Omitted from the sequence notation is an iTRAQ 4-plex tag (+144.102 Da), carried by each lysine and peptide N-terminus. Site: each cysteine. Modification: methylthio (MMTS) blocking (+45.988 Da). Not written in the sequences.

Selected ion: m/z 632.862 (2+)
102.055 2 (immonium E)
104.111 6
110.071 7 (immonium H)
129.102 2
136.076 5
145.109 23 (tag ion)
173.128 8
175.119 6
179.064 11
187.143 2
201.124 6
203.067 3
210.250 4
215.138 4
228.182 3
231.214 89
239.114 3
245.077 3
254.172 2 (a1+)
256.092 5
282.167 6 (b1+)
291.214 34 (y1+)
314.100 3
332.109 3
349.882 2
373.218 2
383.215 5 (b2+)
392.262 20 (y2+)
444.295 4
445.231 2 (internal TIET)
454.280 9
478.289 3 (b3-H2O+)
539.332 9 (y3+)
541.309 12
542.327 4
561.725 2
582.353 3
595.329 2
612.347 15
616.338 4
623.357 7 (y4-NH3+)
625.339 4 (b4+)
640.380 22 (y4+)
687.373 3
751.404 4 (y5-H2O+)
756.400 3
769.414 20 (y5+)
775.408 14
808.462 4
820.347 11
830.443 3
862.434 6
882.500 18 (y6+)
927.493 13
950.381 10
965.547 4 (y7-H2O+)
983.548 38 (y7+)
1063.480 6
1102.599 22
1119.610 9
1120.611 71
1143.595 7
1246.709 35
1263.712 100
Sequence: HTIETFTK
Match probability: 0.99
Molecular formula: C52[13C]6H93N13[15N]2O16; Matched intensity: 30%; Cleavages seen: 7 of 7; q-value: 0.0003; From protein: Mitochondrial ATP synthase (TRITD_6Av1G024940, A0A9R0XUZ8); Position in protein: 103-110; Protein's organism: Triticum turgidum; Measured neutral mass: 1263.709 Da; Residues the ladder does not order: none

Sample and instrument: Species listed for the study: Triticum aestivum and Triticum turgidum subsp. durum. The sample: material: wholemeal flour (grain); extract: total extractable protein (50% 1-propanol, Tris-HCl, DTT), tryptic peptides; itraq mix: control cultivar (114, 116) and ATI-silenced line (115, 117). The digest was prepared with trypsin. Acquisition instrument: Q Exactive HF.